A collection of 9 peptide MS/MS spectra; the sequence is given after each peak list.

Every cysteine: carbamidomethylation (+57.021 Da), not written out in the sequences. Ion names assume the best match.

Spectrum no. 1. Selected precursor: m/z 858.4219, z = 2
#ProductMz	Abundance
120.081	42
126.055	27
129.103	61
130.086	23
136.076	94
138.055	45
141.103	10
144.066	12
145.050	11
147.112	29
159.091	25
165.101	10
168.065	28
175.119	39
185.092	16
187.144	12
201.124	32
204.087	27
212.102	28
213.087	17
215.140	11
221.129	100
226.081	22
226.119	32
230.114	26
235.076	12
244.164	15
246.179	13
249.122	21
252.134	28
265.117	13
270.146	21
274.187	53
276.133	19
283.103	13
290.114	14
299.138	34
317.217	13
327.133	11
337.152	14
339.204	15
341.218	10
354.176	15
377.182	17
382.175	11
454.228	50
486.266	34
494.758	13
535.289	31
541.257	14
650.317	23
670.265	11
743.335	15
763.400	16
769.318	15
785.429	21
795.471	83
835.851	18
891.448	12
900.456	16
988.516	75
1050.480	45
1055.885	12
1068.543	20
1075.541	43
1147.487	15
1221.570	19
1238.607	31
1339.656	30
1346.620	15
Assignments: [(147.112, "y(1)+"), (246.179, "y(2)+"), (317.217, "y(3)+"), (535.289, "y(5)+"), (650.317, "y(6)+"), (763.400, "y(7)+"), (988.516, "y(9)+"), (494.758, "y(9)++"), (1075.541, "y(10)+"), (1238.607, "y(11)+"), (1339.656, "y(12)+"), (249.122, "b(2)+"), (377.182, "b(3)+"), (129.103, "y(1)-H2O+"), (130.086, "y(1)-NH3+"), (1221.570, "y(11)-NH3+"), (221.129, "a(2)+"), (290.114, "int. SMA"), (339.204, "int. PQI"), (454.228, "int. PQID"), (541.257, "int. PQIDS"), (120.081, "immonium F"), (136.076, "immonium Y")]
First choice: TFQTYSPQIDSMAVK (prob. 99%)

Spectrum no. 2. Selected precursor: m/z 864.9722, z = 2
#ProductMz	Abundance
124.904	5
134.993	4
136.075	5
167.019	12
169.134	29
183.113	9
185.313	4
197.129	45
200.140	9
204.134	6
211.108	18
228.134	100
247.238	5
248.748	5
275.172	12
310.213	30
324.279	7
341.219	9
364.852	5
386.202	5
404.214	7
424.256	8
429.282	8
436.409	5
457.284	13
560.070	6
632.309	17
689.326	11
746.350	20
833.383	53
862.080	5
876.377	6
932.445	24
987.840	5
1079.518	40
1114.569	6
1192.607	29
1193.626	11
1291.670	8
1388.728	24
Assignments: [(204.134, "y(2)+"), (275.172, "y(3)+"), (404.214, "y(4)+"), (632.309, "y(6)+"), (689.326, "y(7)+"), (746.350, "y(8)+"), (833.383, "y(9)+"), (932.445, "y(10)+"), (1079.518, "y(11)+"), (1192.607, "y(12)+"), (1291.670, "y(13)+"), (1388.728, "y(14)+"), (228.134, "b(2)+"), (341.219, "b(3)+"), (386.202, "y(4)-H2O+"), (211.108, "b(2)-NH3+"), (200.140, "a(2)+"), (169.134, "int. PV-CO"), (197.129, "int. PV"), (310.213, "int. IPV"), (424.256, "int. NIPV"), (457.284, "int. PVIF")]
First choice: LNIPVIFVSGGPMEAGK (prob. 99%)

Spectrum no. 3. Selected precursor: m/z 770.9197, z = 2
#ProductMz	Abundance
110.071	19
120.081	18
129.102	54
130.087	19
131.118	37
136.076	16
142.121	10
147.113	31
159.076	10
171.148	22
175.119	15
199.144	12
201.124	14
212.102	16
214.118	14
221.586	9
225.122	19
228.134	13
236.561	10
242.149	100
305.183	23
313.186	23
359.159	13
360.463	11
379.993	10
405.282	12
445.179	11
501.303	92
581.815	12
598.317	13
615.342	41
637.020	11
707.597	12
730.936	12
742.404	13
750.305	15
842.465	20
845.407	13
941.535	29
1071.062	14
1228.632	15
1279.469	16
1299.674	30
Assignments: [(147.113, "y(1)+"), (305.183, "y(3)+"), (501.303, "y(5)+"), (615.342, "y(6)+"), (842.465, "y(8)+"), (941.535, "y(9)+"), (1228.632, "y(12)+"), (1299.674, "y(13)+"), (242.149, "b(2)+"), (313.186, "b(3)+"), (129.102, "y(1)-H2O+"), (130.087, "y(1)-NH3+"), (201.124, "y(2)-NH3+"), (598.317, "y(6)-NH3+"), (225.122, "b(2)-NH3+"), (159.076, "int. TG"), (212.102, "int. NP"), (214.118, "int. VN"), (228.134, "int. NL")]
First choice: LQATGEVNLNPVSAK (prob. 99%)

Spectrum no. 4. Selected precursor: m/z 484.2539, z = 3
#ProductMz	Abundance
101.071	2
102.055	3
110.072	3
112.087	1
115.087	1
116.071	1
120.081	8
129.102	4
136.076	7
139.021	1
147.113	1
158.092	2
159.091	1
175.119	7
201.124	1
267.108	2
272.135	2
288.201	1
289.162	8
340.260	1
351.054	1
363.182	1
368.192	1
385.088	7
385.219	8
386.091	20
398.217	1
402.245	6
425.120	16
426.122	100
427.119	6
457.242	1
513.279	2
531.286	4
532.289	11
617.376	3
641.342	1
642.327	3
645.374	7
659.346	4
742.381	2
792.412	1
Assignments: [(175.119, "y(1)+"), (289.162, "y(2)+"), (402.245, "y(3)+"), (531.286, "y(4)+"), (659.346, "y(5)+"), (385.219, "b(3)+"), (532.289, "b(4)+"), (645.374, "b(5)+"), (792.412, "b(6)+"), (158.092, "y(1)-NH3+"), (272.135, "y(2)-NH3+"), (513.279, "y(4)-H2O+"), (641.342, "y(5)-H2O+"), (742.381, "y(6)-CH4SO+"), (368.192, "b(3)-NH3+"), (617.376, "a(5)+"), (101.071, "immonium Q"), (102.055, "immonium E"), (112.087, "immonium R-NH3"), (120.081, "immonium F")]
First choice: RLDFLM[Oxidation]QELNR (prob. 99%)

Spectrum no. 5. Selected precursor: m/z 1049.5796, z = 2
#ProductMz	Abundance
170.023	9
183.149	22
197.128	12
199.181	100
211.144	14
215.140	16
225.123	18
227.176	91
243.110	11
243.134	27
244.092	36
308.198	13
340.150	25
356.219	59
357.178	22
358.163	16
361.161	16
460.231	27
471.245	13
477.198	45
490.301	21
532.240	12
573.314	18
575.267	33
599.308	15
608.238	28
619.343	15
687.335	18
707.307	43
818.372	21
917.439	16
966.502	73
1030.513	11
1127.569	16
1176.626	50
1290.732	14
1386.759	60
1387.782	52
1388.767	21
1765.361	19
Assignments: [(490.301, "y(4)+"), (619.343, "y(5)+"), (966.502, "y(8)+"), (1176.626, "y(10)+"), (1386.759, "y(12)+"), (227.176, "b(2)+"), (356.219, "b(3)+"), (199.181, "a(2)+"), (183.149, "int. PL-CO"), (211.144, "int. PL"), (215.140, "int. IE-CO"), (225.123, "int. IE-H2O"), (243.134, "int. IE"), (244.092, "int. DQ"), (357.178, "int. LDQ"), (471.245, "int. IELD"), (477.198, "int. PSYE"), (608.238, "int. PSYEM"), (687.335, "int. PLPSYE"), (707.307, "int. PSYEMV")]
First choice: LIELDQPLPLPSYEMVLK (prob. 90%)

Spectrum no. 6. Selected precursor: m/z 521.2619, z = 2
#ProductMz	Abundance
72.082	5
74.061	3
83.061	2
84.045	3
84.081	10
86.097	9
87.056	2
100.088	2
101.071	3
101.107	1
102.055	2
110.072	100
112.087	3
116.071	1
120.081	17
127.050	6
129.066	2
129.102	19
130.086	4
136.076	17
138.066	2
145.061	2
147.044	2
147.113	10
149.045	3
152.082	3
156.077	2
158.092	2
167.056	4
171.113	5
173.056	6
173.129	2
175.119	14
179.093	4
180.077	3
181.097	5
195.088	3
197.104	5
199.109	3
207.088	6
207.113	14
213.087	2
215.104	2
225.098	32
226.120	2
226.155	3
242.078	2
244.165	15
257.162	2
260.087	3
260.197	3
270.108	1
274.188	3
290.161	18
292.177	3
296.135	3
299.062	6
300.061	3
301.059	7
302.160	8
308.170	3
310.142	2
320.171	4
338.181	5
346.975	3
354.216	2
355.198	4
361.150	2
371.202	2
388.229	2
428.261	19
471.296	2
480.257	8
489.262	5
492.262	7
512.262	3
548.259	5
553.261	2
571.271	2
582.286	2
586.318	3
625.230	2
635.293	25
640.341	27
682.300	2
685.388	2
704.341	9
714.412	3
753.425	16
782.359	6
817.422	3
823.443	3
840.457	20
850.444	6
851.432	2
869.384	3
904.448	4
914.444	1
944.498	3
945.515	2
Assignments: [(175.119, "y(1)+"), (492.262, "y(4)+"), (704.341, "y(6)+"), (817.422, "y(7)+"), (904.448, "y(8)+"), (225.098, "b(2)+"), (338.181, "b(3)+"), (158.092, "y(1)-NH3+"), (428.261, "y(4)-CH4SO+"), (640.341, "y(6)-CH4SO+"), (753.425, "y(7)-CH4SO+"), (840.457, "y(8)-CH4SO+"), (207.088, "b(2)-H2O+"), (320.171, "b(3)-H2O+"), (197.104, "a(2)+"), (489.262, "precursor-CH4SO++"), (512.262, "precursor-H2O++"), (270.108, "int. PDG"), (86.097, "immonium L/I"), (110.072, "immonium H"), (112.087, "immonium R-NH3")]
First choice: HSLPDGLM[Oxidation]R (prob. 99%)

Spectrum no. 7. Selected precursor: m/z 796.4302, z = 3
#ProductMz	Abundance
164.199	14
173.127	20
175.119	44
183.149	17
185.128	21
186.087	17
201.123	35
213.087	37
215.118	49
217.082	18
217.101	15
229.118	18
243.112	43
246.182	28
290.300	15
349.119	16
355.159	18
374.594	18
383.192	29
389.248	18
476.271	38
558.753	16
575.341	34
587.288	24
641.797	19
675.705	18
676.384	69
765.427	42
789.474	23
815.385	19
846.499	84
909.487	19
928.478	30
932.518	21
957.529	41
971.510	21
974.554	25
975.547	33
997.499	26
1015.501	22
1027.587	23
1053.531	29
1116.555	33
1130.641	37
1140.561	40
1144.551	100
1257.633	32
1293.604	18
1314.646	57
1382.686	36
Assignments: [(246.182, "y(2)+"), (476.271, "y(4)+"), (575.341, "y(5)+"), (676.384, "y(6)+"), (789.474, "y(7)+"), (846.499, "y(8)+"), (974.554, "y(9)+"), (1130.641, "y(11)+"), (229.118, "b(2)+"), (815.385, "b(7)+"), (928.478, "b(8)+"), (1015.501, "b(9)+"), (1144.551, "b(10)+"), (1257.633, "b(11)+"), (1314.646, "b(12)+"), (957.529, "y(9)-NH3+"), (997.499, "b(9)-H2O+"), (201.123, "a(2)+"), (1116.555, "a(10)+"), (186.087, "int. QG"), (217.082, "int. ES")]
First choice: LDDVRESLSEIGVQGITVTEVK (prob. 99%)

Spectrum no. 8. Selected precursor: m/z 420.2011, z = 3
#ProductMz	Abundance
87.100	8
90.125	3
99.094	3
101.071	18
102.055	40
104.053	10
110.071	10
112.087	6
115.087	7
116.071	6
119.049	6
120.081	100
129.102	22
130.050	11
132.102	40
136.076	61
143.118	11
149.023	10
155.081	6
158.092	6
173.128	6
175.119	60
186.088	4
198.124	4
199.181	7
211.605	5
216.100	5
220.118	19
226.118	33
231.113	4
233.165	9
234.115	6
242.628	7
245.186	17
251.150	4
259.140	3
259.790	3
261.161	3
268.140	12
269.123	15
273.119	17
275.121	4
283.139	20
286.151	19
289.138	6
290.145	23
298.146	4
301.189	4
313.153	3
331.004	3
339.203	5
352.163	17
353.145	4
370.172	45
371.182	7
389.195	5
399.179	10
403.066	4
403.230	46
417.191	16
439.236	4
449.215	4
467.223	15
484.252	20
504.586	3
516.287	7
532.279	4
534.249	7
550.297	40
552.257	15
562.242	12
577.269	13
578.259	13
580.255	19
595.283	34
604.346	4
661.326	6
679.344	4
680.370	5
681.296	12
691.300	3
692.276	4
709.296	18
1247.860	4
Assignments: [(175.119, "y(1)+"), (290.145, "y(2)+"), (403.230, "y(3)+"), (550.297, "y(4)+"), (679.344, "y(5)+"), (286.151, "b(2)+"), (417.191, "b(3)+"), (580.255, "b(4)+"), (709.296, "b(5)+"), (158.092, "y(1)-NH3+"), (273.119, "y(2)-NH3+"), (661.326, "y(5)-H2O+"), (268.140, "b(2)-H2O+"), (269.123, "b(2)-NH3+"), (399.179, "b(3)-H2O+"), (562.242, "b(4)-H2O+"), (692.276, "b(5)-NH3+"), (102.055, "a(1)+"), (389.195, "a(3)+"), (552.257, "a(4)+"), (233.165, "int. FL-CO"), (261.161, "int. FL"), (104.053, "immonium M"), (112.087, "immonium R-NH3"), (120.081, "immonium F"), (136.076, "immonium Y")]
First choice: ERMYEFLDR (prob. 99%)

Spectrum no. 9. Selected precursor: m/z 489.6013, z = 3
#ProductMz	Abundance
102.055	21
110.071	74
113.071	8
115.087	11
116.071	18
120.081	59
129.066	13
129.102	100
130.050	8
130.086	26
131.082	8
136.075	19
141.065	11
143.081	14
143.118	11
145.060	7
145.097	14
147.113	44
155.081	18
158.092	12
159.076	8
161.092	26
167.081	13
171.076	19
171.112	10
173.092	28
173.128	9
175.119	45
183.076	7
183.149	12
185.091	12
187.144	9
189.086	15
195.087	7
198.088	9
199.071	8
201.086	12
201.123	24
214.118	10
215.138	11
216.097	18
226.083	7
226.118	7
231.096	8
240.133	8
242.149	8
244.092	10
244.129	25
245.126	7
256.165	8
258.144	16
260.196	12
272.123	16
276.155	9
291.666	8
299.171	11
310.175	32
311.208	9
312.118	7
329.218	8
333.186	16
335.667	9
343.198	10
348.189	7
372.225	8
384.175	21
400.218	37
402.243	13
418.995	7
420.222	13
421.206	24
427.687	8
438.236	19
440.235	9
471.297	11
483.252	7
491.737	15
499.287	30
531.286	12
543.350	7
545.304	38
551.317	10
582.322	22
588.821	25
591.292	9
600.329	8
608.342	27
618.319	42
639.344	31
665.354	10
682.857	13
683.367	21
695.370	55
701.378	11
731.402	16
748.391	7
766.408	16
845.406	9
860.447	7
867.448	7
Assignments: [(147.113, "y(1)+"), (310.175, "y(2)+"), (438.236, "y(3)+"), (551.317, "y(4)+"), (608.342, "y(5)+"), (695.370, "y(6)+"), (348.189, "y(6)++"), (766.408, "y(7)+"), (867.448, "y(8)+"), (244.129, "b(2)+"), (400.218, "b(4)+"), (499.287, "b(5)+"), (600.329, "b(6)+"), (701.378, "b(7)+"), (129.102, "y(1)-H2O+"), (130.086, "y(1)-NH3+"), (420.222, "y(3)-H2O+"), (421.206, "y(3)-NH3+"), (748.391, "y(7)-H2O+"), (226.118, "b(2)-H2O+"), (582.322, "b(6)-H2O+"), (291.666, "b(6)-H2O++"), (683.367, "b(7)-H2O+"), (372.225, "a(4)+"), (198.088, "int. ASG-H2O"), (216.097, "int. ASG"), (240.133, "int. SGL-H2O"), (256.165, "int. GVV"), (258.144, "int. SGL"), (272.123, "int. DGV"), (299.171, "int. GLQ"), (136.075, "immonium Y")]
First choice: KDGVVTTASGLQYK (prob. 99%)

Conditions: Peptides were generated by digestion with trypsin. Spectra were acquired by HCD fragmentation; the instrument was Q Exactive.